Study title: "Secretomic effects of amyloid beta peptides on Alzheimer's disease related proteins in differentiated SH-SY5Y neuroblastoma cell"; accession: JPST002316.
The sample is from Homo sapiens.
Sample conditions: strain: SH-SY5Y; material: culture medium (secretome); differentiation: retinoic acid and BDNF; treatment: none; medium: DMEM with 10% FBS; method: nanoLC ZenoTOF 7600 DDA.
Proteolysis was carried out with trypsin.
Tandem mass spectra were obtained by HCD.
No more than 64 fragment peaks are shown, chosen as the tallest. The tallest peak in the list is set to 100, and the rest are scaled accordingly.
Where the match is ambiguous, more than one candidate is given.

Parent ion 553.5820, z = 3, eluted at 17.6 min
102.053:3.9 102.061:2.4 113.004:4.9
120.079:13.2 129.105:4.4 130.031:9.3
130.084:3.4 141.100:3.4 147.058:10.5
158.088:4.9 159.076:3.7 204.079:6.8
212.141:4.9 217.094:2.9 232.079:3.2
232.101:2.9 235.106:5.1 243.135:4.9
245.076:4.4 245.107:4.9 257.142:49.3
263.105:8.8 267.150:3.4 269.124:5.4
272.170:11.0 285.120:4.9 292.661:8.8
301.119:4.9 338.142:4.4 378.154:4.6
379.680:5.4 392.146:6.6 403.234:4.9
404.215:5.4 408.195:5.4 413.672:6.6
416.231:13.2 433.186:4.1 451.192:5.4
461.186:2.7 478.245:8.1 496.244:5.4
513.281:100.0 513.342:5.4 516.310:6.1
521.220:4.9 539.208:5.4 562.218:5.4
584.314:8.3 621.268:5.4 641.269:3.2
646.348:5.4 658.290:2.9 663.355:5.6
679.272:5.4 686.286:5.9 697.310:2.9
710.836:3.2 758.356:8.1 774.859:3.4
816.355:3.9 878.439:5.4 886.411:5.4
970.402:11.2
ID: FDEFFSAGC(pam)APGSPR
Confidence: good
Lower-ranked matches: -
PTMs: propionamide on C9; Calculated monoisotopic mass: 1657.7195 Da; Mass error: +2.8 ppm; Explained intensity: 56%; Backbone bonds with an ion: 11 of 14; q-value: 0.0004; Protein: Serotransferrin (TF, Q29443); Position in protein: 499-513; Organism: Bos taurus; Measured neutral mass: 1657.724 Da
Fragment annotation:
102.053:3.9[unassigned] 102.061:2.4[unassigned] 113.004:4.9[unassigned]
120.079:13.2[imm(F)] 129.105:4.4[unassigned] 130.031:9.3[unassigned]
130.084:3.4[unassigned] 141.100:3.4[unassigned] 147.058:10.5[unassigned]
158.088:4.9[unassigned] 159.076:3.7[internal SA] 204.079:6.8[unassigned]
212.141:4.9[unassigned] 217.094:2.9[unassigned] 232.079:3.2[unassigned]
232.101:2.9[unassigned] 235.106:5.1[a2] 243.135:4.9[unassigned]
245.076:4.4[internal DE] 245.107:4.9[unassigned] 257.142:49.3[y5^2]
263.105:8.8[b2] 267.150:3.4[unassigned] 269.124:5.4[unassigned]
272.170:11.0[y2] 285.120:4.9[unassigned] 292.661:8.8[y6^2]
301.119:4.9[unassigned] 338.142:4.4[unassigned] 378.154:4.6[unassigned]
379.680:5.4[y7^2] 392.146:6.6[b3] 403.234:4.9[unassigned]
404.215:5.4[unassigned] 408.195:5.4[y8^2] 413.672:6.6[unassigned]
416.231:13.2[y4] 433.186:4.1[unassigned] 451.192:5.4[unassigned]
461.186:2.7[unassigned] 478.245:8.1[unassigned] 496.244:5.4[y5-17]
513.281:100.0[y5] 513.342:5.4[unassigned] 516.310:6.1[unassigned]
521.220:4.9[unassigned] 539.208:5.4[b4] 562.218:5.4[unassigned]
584.314:8.3[y6] 621.268:5.4[unassigned] 641.269:3.2[unassigned]
646.348:5.4[unassigned] 658.290:2.9[a5] 663.355:5.6[unassigned]
679.272:5.4[unassigned] 686.286:5.9[b5] 697.310:2.9[unassigned]
710.836:3.2[unassigned] 758.356:8.1[y7] 774.859:3.4[unassigned]
816.355:3.9[unassigned] 878.439:5.4[unassigned] 886.411:5.4[y9]
970.402:11.2[unassigned]